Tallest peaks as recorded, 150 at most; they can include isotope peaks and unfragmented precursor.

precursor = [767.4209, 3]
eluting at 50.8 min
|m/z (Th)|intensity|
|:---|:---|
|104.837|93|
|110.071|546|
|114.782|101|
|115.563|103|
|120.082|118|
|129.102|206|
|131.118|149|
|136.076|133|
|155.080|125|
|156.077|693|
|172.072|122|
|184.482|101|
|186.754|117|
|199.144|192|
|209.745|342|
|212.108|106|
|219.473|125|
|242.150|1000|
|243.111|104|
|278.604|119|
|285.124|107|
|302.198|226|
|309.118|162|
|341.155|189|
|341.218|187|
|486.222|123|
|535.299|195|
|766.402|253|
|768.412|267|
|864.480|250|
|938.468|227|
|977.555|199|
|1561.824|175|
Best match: LQVVAVEPTESAVLSGGKPGPHK
Estimated probability: 0.90
Mods: none
Calculated mass: 2299.2536 Da
Protein: Cysteine synthase (CysK, B7S487)
Location: 211-233
Taxon: Phaeodactylum tricornutum
Residues the ladder does not order: L1-Q2, V4-E7, P8-V13, S15-K18, P19-K23
Matched peaks:
110.071,Imm-H
129.102,y1-H2O
242.150,b2
341.218,b3
486.222,int. PTESA
535.299,y5
864.480,y9
977.555,y10
1561.824,y16

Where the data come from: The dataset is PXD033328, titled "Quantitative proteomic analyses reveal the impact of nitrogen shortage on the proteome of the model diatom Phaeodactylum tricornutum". The sample was taken from Phaeodactylum tricornutum. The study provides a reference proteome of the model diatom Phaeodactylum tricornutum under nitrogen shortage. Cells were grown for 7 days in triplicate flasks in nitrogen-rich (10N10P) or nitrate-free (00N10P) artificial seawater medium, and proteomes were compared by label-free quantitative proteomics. Experimental condition: strain: Pt1 CCMP2561; material: cells; time: 7 days. Proteins were cut into peptides with trypsin. Acquired on Q Exactive HF with HCD.